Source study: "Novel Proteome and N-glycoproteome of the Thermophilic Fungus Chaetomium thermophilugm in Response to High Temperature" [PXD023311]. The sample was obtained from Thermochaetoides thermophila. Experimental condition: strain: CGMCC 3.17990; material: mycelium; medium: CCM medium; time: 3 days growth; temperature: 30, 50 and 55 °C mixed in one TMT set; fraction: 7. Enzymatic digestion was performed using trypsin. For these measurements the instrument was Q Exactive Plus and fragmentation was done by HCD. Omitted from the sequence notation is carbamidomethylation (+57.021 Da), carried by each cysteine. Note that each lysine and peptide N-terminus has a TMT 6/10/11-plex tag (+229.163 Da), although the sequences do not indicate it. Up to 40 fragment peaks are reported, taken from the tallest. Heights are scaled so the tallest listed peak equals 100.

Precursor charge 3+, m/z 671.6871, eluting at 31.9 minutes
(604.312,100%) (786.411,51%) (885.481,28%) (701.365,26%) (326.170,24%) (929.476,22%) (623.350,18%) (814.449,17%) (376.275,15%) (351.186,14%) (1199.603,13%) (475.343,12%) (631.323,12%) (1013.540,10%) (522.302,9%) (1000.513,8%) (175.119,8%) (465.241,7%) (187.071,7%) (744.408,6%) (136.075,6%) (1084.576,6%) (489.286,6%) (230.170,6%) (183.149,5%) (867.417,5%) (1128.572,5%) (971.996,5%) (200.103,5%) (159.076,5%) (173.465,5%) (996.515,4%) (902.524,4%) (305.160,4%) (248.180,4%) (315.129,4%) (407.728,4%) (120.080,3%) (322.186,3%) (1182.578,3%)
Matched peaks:
y1 +R	175.119
y2 +F	322.186
y4 +SL	522.302
y5 +T	623.350
y6 +Y	786.411
y7 +V	885.481
y8 +Q	1013.540
y9 +A	1084.576
y10 +D	1199.603
b3 +TGT	489.286
b4 +D	604.312
b5 +P	701.365
b6 +I	814.449
b7 +D	929.476
b8 +A	1000.513
b9 +Q	1128.572
y2-NH3	305.160
y8-NH3	996.515
y10-NH3	1182.578
GT internal	159.076
DA internal	187.071
AQ internal	200.103
DAQ internal	315.129
DPI internal	326.170
imm F	120.080
imm Y	136.075
intact tag	230.170
Top hit: TGTDPIDAQVYTSLFR
Chance of being right: 0.99
PTMs: only the fixed ones | Precursor error: -1.1 ppm | Share of listed intensity explained: 80% | Bonds covered: 12 of 15 | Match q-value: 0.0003 | Source protein: Uncharacterized protein (CTHT_0048040, G0SAW6) | Species: Chaetomium thermophilum | Measured neutral mass: 2012.039 Da | Stretches of unproven order: T1-T3, S13-L14